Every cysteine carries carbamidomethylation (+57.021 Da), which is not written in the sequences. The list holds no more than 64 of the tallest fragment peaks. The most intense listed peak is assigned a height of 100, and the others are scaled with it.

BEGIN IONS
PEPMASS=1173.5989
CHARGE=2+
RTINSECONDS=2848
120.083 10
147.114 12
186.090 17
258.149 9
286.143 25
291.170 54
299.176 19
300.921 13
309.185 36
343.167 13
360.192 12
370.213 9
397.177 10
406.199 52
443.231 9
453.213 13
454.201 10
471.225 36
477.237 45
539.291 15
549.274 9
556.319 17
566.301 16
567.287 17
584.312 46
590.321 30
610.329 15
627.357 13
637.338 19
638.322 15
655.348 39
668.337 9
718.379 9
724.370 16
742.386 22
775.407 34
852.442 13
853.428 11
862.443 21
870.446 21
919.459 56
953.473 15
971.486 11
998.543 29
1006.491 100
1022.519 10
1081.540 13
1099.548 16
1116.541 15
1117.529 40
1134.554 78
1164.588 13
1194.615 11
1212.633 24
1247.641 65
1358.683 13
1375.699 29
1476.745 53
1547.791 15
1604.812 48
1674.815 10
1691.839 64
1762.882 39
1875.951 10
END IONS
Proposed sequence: DGIGQLASGATQIQSGSGQLADGSK 99%
Modified residues: none; Formula: C95H160N30O39; Theoretical neutral mass: 2345.1459 Da; Bonds covered: 21 of 24; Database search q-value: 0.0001; Protein: YhgE/Pip domain-containing protein (RAK27_01965, A0AAW9K0X0); Residues whose order the peaks leave open: D1-I3, G23-S24
Peak assignments: 147.11 = y_1, 186.09 = internal GQ, 258.15 = a_3, 286.14 = b_3, 291.17 = y_3, 299.18 = internal IGQ, 343.17 = b_4, 370.21 = internal QIQ, 406.20 = y_4, 443.23 = a_5, 453.21 = b_5-H2O, 454.20 = b_5-NH3, 471.23 = b_5, 477.24 = y_5, 556.32 = a_6, 566.30 = b_6-H2O, 567.29 = b_6-NH3, 584.31 = b_6, 590.32 = y_6, 627.36 = a_7, 637.34 = b_7-H2O, 638.32 = b_7-NH3, 655.35 = b_7, 718.38 = y_7, 724.37 = b_8-H2O, 742.39 = b_8, 775.41 = y_8, 852.44 = b_10-H2O, 853.43 = b_10-NH3, 862.44 = y_9, 870.45 = b_10, 919.46 = y_10, 953.47 = b_11-H2O, 971.49 = b_11, 1006.49 = y_11, 1022.52 = y_22-NH3++, 1081.54 = b_12-H2O, 1099.55 = b_12, 1116.54 = y_12-H2O, 1117.53 = y_12-NH3, 1134.55 = y_12, 1164.59 = parent-H2O++, 1194.62 = b_13-H2O, 1212.63 = b_13, 1247.64 = y_13, 1358.68 = y_14-NH3, 1375.70 = y_14, 1476.75 = y_15, 1547.79 = y_16, 1604.81 = y_17, 1674.82 = y_18-NH3, 1691.84 = y_18, 1762.88 = y_19, 1875.95 = y_20

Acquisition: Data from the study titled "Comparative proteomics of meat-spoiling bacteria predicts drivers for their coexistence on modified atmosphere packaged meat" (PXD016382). The sample: material: bacterial cells; medium: meat simulation medium; time: exponential growth phase. Digestion enzyme: trypsin. Acquired on Q Exactive HF-X with HCD.